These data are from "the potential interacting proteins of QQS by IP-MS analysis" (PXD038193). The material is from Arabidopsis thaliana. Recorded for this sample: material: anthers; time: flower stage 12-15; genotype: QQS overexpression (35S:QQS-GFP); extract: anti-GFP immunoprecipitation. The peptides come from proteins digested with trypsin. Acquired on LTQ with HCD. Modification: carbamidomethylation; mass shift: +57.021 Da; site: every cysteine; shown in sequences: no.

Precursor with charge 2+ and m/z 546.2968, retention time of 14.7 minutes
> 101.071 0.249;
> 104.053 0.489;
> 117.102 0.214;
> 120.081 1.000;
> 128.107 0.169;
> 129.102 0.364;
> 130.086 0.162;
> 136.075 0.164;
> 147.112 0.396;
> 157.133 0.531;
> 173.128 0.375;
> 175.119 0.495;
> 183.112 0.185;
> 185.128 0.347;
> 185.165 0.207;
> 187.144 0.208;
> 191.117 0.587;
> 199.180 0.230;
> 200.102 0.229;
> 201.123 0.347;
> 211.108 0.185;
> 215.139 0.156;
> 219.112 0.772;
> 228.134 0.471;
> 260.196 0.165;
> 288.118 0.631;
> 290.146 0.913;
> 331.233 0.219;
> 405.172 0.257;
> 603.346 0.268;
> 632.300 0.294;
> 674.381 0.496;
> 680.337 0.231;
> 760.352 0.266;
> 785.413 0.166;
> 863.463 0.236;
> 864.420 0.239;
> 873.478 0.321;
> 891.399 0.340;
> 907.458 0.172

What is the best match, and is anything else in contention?
1. FAAQASLQQK - 0.99

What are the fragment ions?
101.071 imm Q
120.081 imm F
129.102 y1-H2O
130.086 y1-NH3
147.112 y1
191.117 a2
219.112 b2
290.146 b3
603.346 y5
674.381 y6
785.413 y7-NH3
873.478 y8

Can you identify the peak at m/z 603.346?
m/z 603.346, ion y5, the last 5 residues (SLQQK), charge 1+.

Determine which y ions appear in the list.
y1, y5, y6 and y8.

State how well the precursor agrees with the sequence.
A theoretical m/z of 546.2958 puts the error at +1.8 ppm.